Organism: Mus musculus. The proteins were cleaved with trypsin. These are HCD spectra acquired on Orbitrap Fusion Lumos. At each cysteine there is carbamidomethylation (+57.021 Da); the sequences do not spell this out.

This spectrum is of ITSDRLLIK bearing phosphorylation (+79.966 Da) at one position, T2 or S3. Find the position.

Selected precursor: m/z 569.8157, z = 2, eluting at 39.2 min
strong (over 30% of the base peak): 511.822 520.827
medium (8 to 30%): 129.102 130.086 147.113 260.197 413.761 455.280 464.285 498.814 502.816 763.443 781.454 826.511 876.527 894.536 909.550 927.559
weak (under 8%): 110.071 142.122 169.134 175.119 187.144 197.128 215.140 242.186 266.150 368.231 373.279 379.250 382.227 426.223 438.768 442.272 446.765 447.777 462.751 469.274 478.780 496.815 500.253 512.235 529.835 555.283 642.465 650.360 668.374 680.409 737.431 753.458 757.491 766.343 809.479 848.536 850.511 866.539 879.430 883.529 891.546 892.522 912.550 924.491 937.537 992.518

It is S3, and not T2, that fits b2 at 215.140, y7 2+ at 462.751 and y7 at 924.491. The answer is S3, corresponding to ITS(ph)DRLLIK.

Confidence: almost certain
Ion assignments:
| m/z | ion |
|---|---|
| 129.102 | y1-H2O |
| 130.086 | y1-NH3 |
| 147.113 | y1 |
| 187.144 | a2 |
| 197.128 | b2-H2O |
| 215.140 | b2 |
| 242.186 | y2-H2O |
| 260.197 | y2 |
| 373.279 | y3 |
| 379.250 | y6 2+ |
| 413.761 | y7-H3PO4 2+ |
| 447.777 | b8-H3PO4 2+ |
| 462.751 | y7 2+ |
| 464.285 | y8-H3PO4 2+ |
| 520.827 | p-H3PO4 2+ |
| 555.283 | b5-H3PO4 |
| 642.465 | y5 |
| 668.374 | b6-H3PO4 |
| 757.491 | y6 |
| 766.343 | b6 |
| 781.454 | b7-H3PO4 |
| 826.511 | y7-H3PO4 |
| 879.430 | b7 |
| 894.536 | b8-H3PO4 |
| 924.491 | y7 |
| 927.559 | y8-H3PO4 |
| 992.518 | b8 |